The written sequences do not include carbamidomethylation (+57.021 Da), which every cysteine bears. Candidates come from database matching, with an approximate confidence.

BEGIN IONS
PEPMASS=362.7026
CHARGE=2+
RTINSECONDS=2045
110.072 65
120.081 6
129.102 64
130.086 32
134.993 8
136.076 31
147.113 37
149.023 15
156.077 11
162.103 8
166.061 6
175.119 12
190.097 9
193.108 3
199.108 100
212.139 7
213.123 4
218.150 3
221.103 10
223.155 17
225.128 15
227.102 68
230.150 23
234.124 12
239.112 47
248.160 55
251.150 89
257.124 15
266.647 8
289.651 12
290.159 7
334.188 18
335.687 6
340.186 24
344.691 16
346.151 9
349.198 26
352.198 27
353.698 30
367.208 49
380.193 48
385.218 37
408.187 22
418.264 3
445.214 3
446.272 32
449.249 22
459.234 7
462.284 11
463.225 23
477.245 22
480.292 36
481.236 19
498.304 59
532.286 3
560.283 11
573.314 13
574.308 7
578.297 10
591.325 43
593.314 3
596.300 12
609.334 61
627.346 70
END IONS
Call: PELHTK (0.80); alternatively PEIHTK (0.15)
These differ only by I and L, which have the same mass.
Measured neutral mass: 723.391 Da
Identified fragments (best match):
147.113  y1
248.160  y2
385.218  y3
498.304  y4
627.346  y5
227.102  b2
340.186  b3
477.245  b4
578.297  b5
289.651  b5++
129.102  y1-H2O
130.086  y1-NH3
230.150  y2-H2O
367.208  y3-H2O
480.292  y4-H2O
609.334  y5-H2O
459.234  b4-H2O
560.283  b5-H2O
199.108  a2
449.249  a4
353.698  prec-H2O++
221.103  int. HT-H2O
223.155  int. LH-CO
239.112  int. HT
251.150  int. LH
334.188  int. LHT-H2O
352.198  int. LHT
380.193  int. ELH
110.072  imm. H

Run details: This sample is of Homo sapiens origin. The peptides come from proteins digested with trypsin. Fragmentation type: HCD.